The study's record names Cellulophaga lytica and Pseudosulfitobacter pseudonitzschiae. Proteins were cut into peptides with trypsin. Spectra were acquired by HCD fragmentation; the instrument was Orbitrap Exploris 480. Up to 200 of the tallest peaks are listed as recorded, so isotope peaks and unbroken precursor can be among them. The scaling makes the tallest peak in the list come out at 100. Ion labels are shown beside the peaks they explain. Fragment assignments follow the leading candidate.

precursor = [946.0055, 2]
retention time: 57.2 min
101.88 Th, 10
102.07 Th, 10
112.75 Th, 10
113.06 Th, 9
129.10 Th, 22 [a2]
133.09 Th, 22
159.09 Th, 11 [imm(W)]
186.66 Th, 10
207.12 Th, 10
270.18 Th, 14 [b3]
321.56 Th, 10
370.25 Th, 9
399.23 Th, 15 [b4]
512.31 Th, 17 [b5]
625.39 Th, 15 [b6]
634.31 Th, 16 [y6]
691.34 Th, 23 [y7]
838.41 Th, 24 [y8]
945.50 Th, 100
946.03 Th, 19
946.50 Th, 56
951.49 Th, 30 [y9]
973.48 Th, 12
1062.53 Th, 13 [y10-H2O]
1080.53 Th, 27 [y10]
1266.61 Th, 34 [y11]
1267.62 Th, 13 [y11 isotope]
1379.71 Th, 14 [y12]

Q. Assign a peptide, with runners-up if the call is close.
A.
  GVIELLWEIFGGQTNSK [almost certain, 99%]

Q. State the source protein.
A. Nicotinamide phosphoribosyltransferase (Celly_1696, F0RAW4, Cellulophaga lytica), residues 326 to 342.

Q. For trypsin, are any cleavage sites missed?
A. Missed sites: 0.

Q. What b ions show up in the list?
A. b3, b4, b5 and b6.

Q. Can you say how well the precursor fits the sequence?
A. Using the theoretical m/z of 946.0016, one obtains an error of +4.1 ppm.